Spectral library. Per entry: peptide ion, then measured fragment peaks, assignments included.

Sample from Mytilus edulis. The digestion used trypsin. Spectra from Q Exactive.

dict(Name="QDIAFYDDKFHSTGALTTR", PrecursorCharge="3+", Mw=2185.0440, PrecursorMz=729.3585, ions={175.118: (12, "y1"), 198.087: 4, 201.122: 4, 216.097: (5, "a2"), 219.112: (5, "internal AF"), 226.082: (17, "b2-H2O"), 226.117: 9, 227.065: (8, "b2-NH3"), 228.133: 8, 244.092: (20, "b2"), 283.141: 9, 311.171: 4, 312.155: 9, 318.177: 5, 319.105: 7, 339.164: (8, "b3-H2O"), 340.148: (21, "b3-NH3"), 355.160: 4, 357.175: (8, "b3"), 358.178: 11, 411.184: (8, "b4-NH3"), 424.157: 4, 435.243: 9, 457.206: 9, 472.250: (5, "y9(2+)"), 515.332: 17, 553.196: 9, 603.350: 19, 609.832: (8, "y11(2+)"), 618.351: (10, "y6"), 667.344: (41, "y12(2+)"), 711.336: 10, 714.377: 4, 719.404: (19, "y7"), 723.349: (4, "p-H2O(3+)"), 724.859: (14, "y13(2+)"), 769.273: 11, 778.371: 11, 797.382: (4, "y14-H2O(2+)"), 806.435: (46, "y8"), 806.889: 18, 818.340: 15, 826.371: 9, 867.386: 5, 869.482: 100, 879.926: (19, "y15(2+)"), 896.441: 4, 898.313: 32, 906.430: (4, "y16-H2O(2+)"), 915.448: (15, "y16(2+)"), 925.438: 11, 943.494: (41, "y9"), 968.549: 14, 971.975: (7, "y17(2+)"), 979.525: 9, 1008.471: 8, 1029.516: 11, 1043.514: 8, 1072.491: 4, 1090.558: (33, "y10"), 1185.595: 4, 1186.584: 7, 1218.637: 4, 1229.650: 8})
How sure: 0.99

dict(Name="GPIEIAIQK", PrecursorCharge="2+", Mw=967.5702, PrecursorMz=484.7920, ions={69.070: 2, 70.065: (65, "immonium P"), 72.081: 10, 74.060: 5, 84.044: (10, "immonium E-H2O"), 84.081: (22, "immonium K-NH3"), 86.097: (100, "immonium L/I"), 91.054: 4, 101.071: (9, "immonium Q"), 102.055: (5, "immonium E"), 104.053: 17, 110.071: 14, 119.049: 4, 120.081: 41, 127.086: (37, "a2"), 129.102: (26, "y1-H2O"), 130.086: (17, "y1-NH3"), 136.075: 52, 147.112: (25, "y1"), 153.102: 6, 155.081: (43, "b2"), 175.118: 10, 183.112: 3, 183.149: (11, "internal PI-CO"), 185.128: (4, "internal IA"), 197.127: 4, 201.104: 9, 201.122: 4, 211.144: (4, "internal PI"), 215.139: (9, "internal IE-CO"), 240.134: 4, 240.170: (6, "a3"), 242.150: (4, "internal IQ"), 243.133: (13, "internal IE"), 249.122: 4, 254.162: 12, 257.160: (7, "y2-H2O"), 258.144: (13, "y2-NH3"), 268.165: (6, "b3"), 275.169: (8, "y2"), 295.113: 3, 310.175: 10, 314.169: (6, "internal EIA"), 340.142: 4, 388.254: (6, "y3"), 401.194: 4, 419.197: 6, 427.252: (7, "internal IEIA"), 457.242: 6, 459.289: (9, "y4"), 494.270: 9, 502.241: 3, 519.295: 2, 571.266: 4, 572.373: (9, "y5"), 586.287: 6, 589.274: 6, 591.272: 4, 609.297: 15, 683.407: (4, "y6-H2O"), 701.417: (12, "y6"), 740.340: 15, 814.498: (10, "y7"), 837.389: 7})
How sure: 0.99

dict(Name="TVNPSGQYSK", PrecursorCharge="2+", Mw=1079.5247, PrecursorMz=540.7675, ions={84.045: (27, "immonium Q-NH3"), 84.081: (52, "immonium K-NH3"), 86.097: 37, 87.055: (6, "immonium N"), 100.075: 4, 101.071: (16, "immonium Q"), 102.055: 38, 104.053: 4, 110.071: 13, 120.080: 4, 127.086: 13, 129.102: (50, "y1-H2O"), 130.049: 21, 130.086: (11, "y1-NH3"), 133.043: 11, 136.075: (5, "immonium Y"), 145.097: 5, 147.112: (16, "y1"), 155.081: 4, 159.076: 12, 159.112: 5, 173.092: 12, 173.128: (100, "a2"), 175.118: 13, 185.164: 15, 195.076: 6, 199.070: 5, 201.123: (24, "b2"), 204.133: 4, 212.102: 18, 213.158: 4, 226.154: 5, 228.097: 5, 234.144: (6, "y2"), 241.081: 48, 259.092: 39, 261.155: 5, 301.187: 4, 323.207: 12, 330.128: 46, 340.708: 6, 341.215: 6, 346.181: 6, 370.170: (4, "internal PSGQ"), 372.261: 6, 383.690: (13, "y7(2+)"), 413.216: 4, 423.685: 4, 469.312: 65, 582.286: (12, "y5"), 583.356: 4, 655.290: 6, 669.316: (11, "y6"), 680.406: 44, 733.326: 14, 751.446: 21, 766.375: (29, "y7"), 767.362: 13, 806.387: 4, 822.483: 12, 843.423: 6, 867.367: 6, 880.417: (19, "y8"), 881.406: 11})
How sure: 0.99

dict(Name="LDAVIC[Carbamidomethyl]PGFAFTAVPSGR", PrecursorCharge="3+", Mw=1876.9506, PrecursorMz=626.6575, ions={133.043: (4, "immonium C(cam)"), 136.075: 13, 143.117: 4, 147.112: 8, 155.081: (4, "internal PG"), 158.092: (4, "y1-NH3"), 159.091: 3, 173.092: (4, "internal TA"), 175.118: (13, "y1"), 183.113: 5, 187.144: 12, 201.123: (14, "a2"), 208.615: (7, "y4(2+)"), 215.139: 5, 229.117: (28, "b2"), 231.112: 4, 246.127: (3, "internal IC[Carbamidomethyl]-CO"), 258.146: (4, "y5(2+)"), 259.140: 4, 274.121: (5, "internal IC[Carbamidomethyl]"), 286.137: (14, "internal DAV"), 300.154: (34, "b3"), 302.148: (24, "y3-NH3"), 315.112: (9, "internal C[Carbamidomethyl]PG"), 319.171: (8, "y3"), 353.219: 8, 356.192: 7, 371.228: 13, 373.185: (18, "internal PGFA"), 399.200: (18, "y4-NH3"), 416.223: (100, "y4"), 434.185: 11, 462.178: (5, "internal C[Carbamidomethyl]PGF"), 512.307: (5, "b5"), 515.289: (33, "y5"), 533.213: 8, 559.254: 4, 583.751: 3, 586.329: (51, "y6"), 603.292: 10, 617.838: 4, 632.308: 4, 633.793: 5, 650.348: 4, 672.341: (10, "b6"), 687.376: (52, "y7"), 698.836: 3, 703.349: 10, 757.441: 4, 763.418: 4, 791.410: 4, 816.426: (9, "y8-H2O"), 817.440: 4, 834.442: (36, "y8"), 838.571: 20, 864.466: 4, 887.474: (12, "y9-H2O"), 905.472: (18, "y9"), 973.483: (4, "b9"), 977.533: 10, 1109.564: (8, "y11"), 1188.601: (9, "y12-H2O"), 1206.626: (16, "y12"), 1207.644: 5})
How sure: 0.99

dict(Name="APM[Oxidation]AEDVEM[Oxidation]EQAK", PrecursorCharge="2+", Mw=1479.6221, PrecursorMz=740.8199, ions={102.055: (6, "immonium E"), 110.071: 5, 126.984: 4, 129.102: (26, "y1-H2O"), 141.102: (8, "a2"), 147.113: (7, "y1"), 157.134: 20, 162.429: 4, 164.232: 5, 165.701: 4, 169.096: (4, "b2"), 175.119: 14, 182.592: 4, 185.128: 16, 211.144: 4, 218.150: (9, "y2"), 244.164: 6, 245.095: 9, 252.135: (5, "b3-CH4SO"), 286.153: 5, 303.178: 100, 372.263: 5, 419.276: 4, 445.177: (4, "internal PM[Oxidation]AE"), 472.170: 5, 475.249: (6, "y4"), 622.286: (6, "y5"), 651.597: 4, 673.301: (22, "y12-CH4SO(2+)"), 674.500: 4, 677.339: 7, 687.336: 5, 705.299: (8, "y12(2+)"), 724.396: 7, 829.288: 4, 850.409: (6, "y7"), 965.429: (10, "y8"), 1030.463: (5, "y9-CH4SO"), 1081.583: 5, 1094.471: (14, "y9"), 1101.511: (6, "y10-CH4SO"), 1165.495: (17, "y10"), 1166.512: 7, 1248.536: (7, "y11-CH4SO")})
How sure: 0.99